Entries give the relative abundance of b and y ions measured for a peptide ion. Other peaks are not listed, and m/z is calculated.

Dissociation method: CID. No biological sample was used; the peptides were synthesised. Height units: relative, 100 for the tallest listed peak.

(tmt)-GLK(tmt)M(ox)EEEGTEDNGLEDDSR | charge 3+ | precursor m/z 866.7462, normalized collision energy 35
262.151; 27 (y2)
377.178; 13 (y3)
581.831; 7 (b6²⁺)
646.352; 20 (b7²⁺)
674.863; 7 (b8²⁺)
757.534; 13 (b3)
789.908; 13 (b10²⁺)
791.353; 7 (y7)
847.835; 80 (y15²⁺)
904.569; 7 (b4)
905.396; 47 (y8)
932.954; 7 (b13²⁺)
989.496; 7 (b14²⁺)
1020.423; 13 (y9)
1054.017; 13 (b15²⁺)
1111.530; 33 (b16²⁺)
1169.044; 100 (b17²⁺)
1307.535; 7 (y12)

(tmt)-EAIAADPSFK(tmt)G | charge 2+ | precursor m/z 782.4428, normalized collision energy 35
430.250; 13 (b2)
433.297; 3 (y2)
543.334; 11 (b3)
567.821; 1 (y9²⁺)
580.366; 3 (y3)
614.371; 11 (b4)
667.398; 2 (y4)
685.408; 9 (b5)
744.927; 17 (b10²⁺)
764.450; 100 (y5)
800.435; 77 (b6)
879.477; 5 (y6)
950.514; 5 (y7)
1021.552; 8 (y8)
1131.588; 2 (b9)
1134.636; 5 (y9)

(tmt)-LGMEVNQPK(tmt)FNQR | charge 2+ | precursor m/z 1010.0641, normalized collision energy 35
343.254; 22 (b1)
400.276; 25 (b2)
417.220; 10 (y3)
509.803; 3 (y6²⁺)
531.316; 29 (b3)
564.289; 17 (y4)
573.833; 6 (y7²⁺)
630.854; 10 (y8²⁺)
660.359; 97 (b4)
680.388; 21 (y9²⁺)
728.423; 10 (b9²⁺)
744.910; 10 (y10²⁺)
759.427; 36 (b5)
801.958; 6 (b10²⁺)
810.430; 11 (y11²⁺)
838.941; 41 (y12²⁺)
858.979; 16 (b11²⁺)
873.470; 62 (b6)
921.547; 10 (y5)
923.008; 38 (b12²⁺)
1001.529; 86 (b7)
1018.600; 100 (y6)
1098.582; 3 (b8)
1146.658; 33 (y7)
1260.701; 70 (y8)
1359.769; 57 (y9)
1455.839; 13 (b9)
1488.812; 30 (y10)
1602.908; 10 (b10)
1619.853; 10 (y11)
1676.874; 48 (y12)
1716.951; 5 (b11)
1845.009; 21 (b12)

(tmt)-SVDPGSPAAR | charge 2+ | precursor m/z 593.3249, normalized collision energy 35
175.119; 1 (y1)
317.202; 1 (b1)
414.246; 1 (y4)
416.271; 2 (b2)
531.298; 97 (b3)
655.352; 100 (y7)
772.404; 2 (b6)
1011.531; 2 (b9)

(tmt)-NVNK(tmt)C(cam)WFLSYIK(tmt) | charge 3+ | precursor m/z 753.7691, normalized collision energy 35
344.213; 9 (b1)
376.276; 34 (y1)
443.282; 11 (b2)
457.795; 11 (b4²⁺)
489.360; 36 (y2)
537.810; 25 (b5²⁺)
557.324; 4 (b3)
630.850; 74 (b6²⁺)
652.423; 36 (y3)
673.362; 2 (y8²⁺)
704.384; 100 (b7²⁺)
739.455; 67 (y4)
760.926; 29 (b8²⁺)
804.442; 60 (b9²⁺)
851.991; 5 (y9²⁺)
852.539; 58 (y5)
885.974; 15 (b10²⁺)
909.013; 15 (y10²⁺)
914.582; 3 (b4)
942.516; 33 (b11²⁺)
958.547; 20 (y11²⁺)
999.608; 24 (y6)
1074.613; 2 (b5)
1185.687; 7 (y7)
1260.692; 2 (b6)
1345.718; 4 (y8)
1407.761; 2 (b7)
1520.845; 2 (b8)

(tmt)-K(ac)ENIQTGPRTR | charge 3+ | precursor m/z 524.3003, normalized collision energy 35
175.119; 12 (y1)
200.642; 3 (b1²⁺)
265.164; 5 (y4²⁺)
276.167; 9 (y2)
293.675; 13 (y5²⁺)
322.184; 21 (b3²⁺)
344.198; 9 (y6²⁺)
378.726; 27 (b4²⁺)
400.276; 36 (b1)
408.228; 9 (y7²⁺)
432.268; 3 (y3)
442.756; 6 (b5²⁺)
464.770; 16 (y8²⁺)
493.279; 11 (b6²⁺)
529.320; 23 (y4)
570.317; 5 (b8²⁺)
586.342; 33 (y5)
643.361; 100 (b3)
648.367; 19 (b9²⁺)
687.390; 25 (y6)
698.891; 37 (b10²⁺)
756.445; 50 (b4)
815.448; 6 (y7)
884.504; 12 (b5)
928.532; 1 (y8)
985.552; 3 (b6)
1042.573; 4 (y9)

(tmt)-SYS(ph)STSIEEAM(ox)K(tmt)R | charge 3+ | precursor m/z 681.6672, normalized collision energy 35
317.202; 2 (b1)
375.728; 8 (y4²⁺)
440.250; 7 (y5²⁺)
480.266; 2 (b2)
504.771; 2 (y6²⁺)
561.313; 3 (y7²⁺)
604.829; 5 (y8²⁺)
647.264; 2 (b3)
655.353; 100 (y9²⁺)
698.869; 25 (y10²⁺)
734.296; 1 (b4)
750.449; 1 (y4)
782.368; 3 (y11²⁺)
835.344; 1 (b5)
863.900; 8 (y12²⁺)
934.941; 3 (b12²⁺)
1164.502; 2 (b8)
1293.545; 1 (b9)

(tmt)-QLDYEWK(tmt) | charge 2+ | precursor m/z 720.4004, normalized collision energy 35
358.229; 23 (b1)
376.276; 14 (y1)
471.313; 11 (b2)
562.355; 42 (y2)
586.340; 100 (b3)
691.398; 13 (y3)
749.403; 9 (b4)
854.461; 85 (y4)
878.446; 36 (b5)
969.488; 22 (y5)
1064.525; 11 (b6)
1082.572; 29 (y6)

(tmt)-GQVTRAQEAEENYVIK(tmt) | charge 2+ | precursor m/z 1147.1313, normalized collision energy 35
376.276; 66 (y1)
415.250; 5 (b2)
489.360; 63 (y2)
514.319; 7 (b3)
550.307; 5 (b8²⁺)
585.825; 4 (b9²⁺)
588.428; 29 (y3)
615.366; 10 (b4)
650.346; 5 (b10²⁺)
714.868; 18 (b11²⁺)
751.492; 23 (y4)
771.467; 49 (b5)
839.952; 40 (y12²⁺)
842.505; 6 (b6)
853.421; 52 (b13²⁺)
865.534; 46 (y5)
890.476; 9 (y13²⁺)
902.955; 100 (b14²⁺)
940.010; 8 (y14²⁺)
959.497; 51 (b15²⁺)
970.563; 21 (b7)
994.577; 45 (y6)
1004.039; 9 (y15²⁺)
1099.606; 78 (b8)
1123.620; 19 (y7)
1170.643; 11 (b9)
1194.657; 62 (y8)
1299.685; 57 (b10)
1323.699; 14 (y9)
1428.728; 61 (b11)
1451.758; 5 (y10)
1522.795; 24 (y11)
1542.771; 26 (b12)
1678.896; 12 (y12)
1705.834; 28 (b13)
1779.944; 6 (y13)
1804.903; 65 (b14)
1879.012; 2 (y14)
1917.987; 76 (b15)

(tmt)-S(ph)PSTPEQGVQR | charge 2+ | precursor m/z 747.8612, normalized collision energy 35
303.178; 2 (y2)
397.169; 40 (b1)
402.246; 3 (y3)
407.214; 1 (y7²⁺)
459.267; 5 (y4)
501.254; 2 (y9²⁺)
581.253; 2 (b3)
587.326; 18 (y5)
682.301; 5 (b4)
716.369; 42 (y6)
813.421; 47 (y7)
908.396; 6 (b6)
914.469; 11 (y8)
1001.501; 1 (y9)
1036.455; 4 (b7)
1098.554; 100 (y10)
1192.545; 4 (b9)
1320.603; 2 (b10)

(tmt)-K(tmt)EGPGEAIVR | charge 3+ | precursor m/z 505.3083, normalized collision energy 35
175.119; 31 (y1)
229.658; 17 (y4²⁺)
274.187; 4 (y2)
294.218; 13 (b1²⁺)
322.690; 4 (y6²⁺)
358.739; 77 (b2²⁺)
371.216; 6 (y7²⁺)
387.271; 28 (y3)
399.727; 4 (y8²⁺)
435.776; 8 (b4²⁺)
458.309; 42 (y4)
464.287; 10 (b5²⁺)
528.808; 90 (b6²⁺)
564.327; 79 (b7²⁺)
587.351; 6 (y5)
620.869; 89 (b8²⁺)
644.373; 8 (y6)
670.403; 100 (b9²⁺)
716.471; 3 (b2)
741.425; 13 (y7)
773.492; 3 (b3)
798.447; 30 (y8)
927.489; 7 (y9)
1127.646; 1 (b7)

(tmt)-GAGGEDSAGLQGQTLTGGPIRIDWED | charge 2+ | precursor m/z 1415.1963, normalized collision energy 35
415.250; 1 (b3)
472.272; 1 (b4)
601.314; 5 (b5)
716.341; 44 (b6)
803.373; 6 (b7)
833.379; 2 (y6)
874.410; 6 (b8)
931.432; 6 (b9)
1043.516; 3 (y8)
1044.516; 11 (b10)
1077.061; 10 (b21²⁺)
1100.537; 4 (y9)
1133.603; 5 (b22²⁺)
1157.559; 9 (y10)
1172.574; 13 (b11)
1179.564; 2 (y22²⁺)
1191.117; 100 (b23²⁺)
1208.075; 1 (y23²⁺)
1229.596; 3 (b12)
1258.606; 7 (y11)
1284.156; 5 (b24²⁺)
1348.677; 12 (b25²⁺)
1357.655; 23 (b13)
1371.690; 7 (y12)
1458.702; 3 (b14)
1472.738; 5 (y13)
1571.786; 4 (b15)
1600.797; 1 (y14)
1657.818; 11 (y15)
1672.834; 3 (b16)
1729.855; 2 (b17)
1785.877; 3 (y16)
1786.877; 4 (b18)
1898.961; 2 (y17)
1955.982; 6 (y18)
1997.014; 1 (b20)

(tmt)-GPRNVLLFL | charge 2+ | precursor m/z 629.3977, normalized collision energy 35
279.170; 15 (y2)
287.192; 2 (b1)
327.698; 5 (b4²⁺)
377.232; 7 (b5²⁺)
433.774; 38 (b6²⁺)
490.316; 100 (b7²⁺)
540.346; 3 (b3)
563.850; 87 (b8²⁺)
654.388; 1 (b4)
753.457; 4 (b5)
866.541; 20 (b6)
971.604; 3 (y8)
979.625; 40 (b7)
1126.693; 4 (b8)

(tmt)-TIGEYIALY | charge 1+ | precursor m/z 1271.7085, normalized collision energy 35
444.302; 3 (b2)
501.323; 3 (b3)
630.366; 18 (b4)
793.429; 34 (b5)
906.513; 52 (b6)
977.551; 79 (b7)
1090.635; 100 (b8)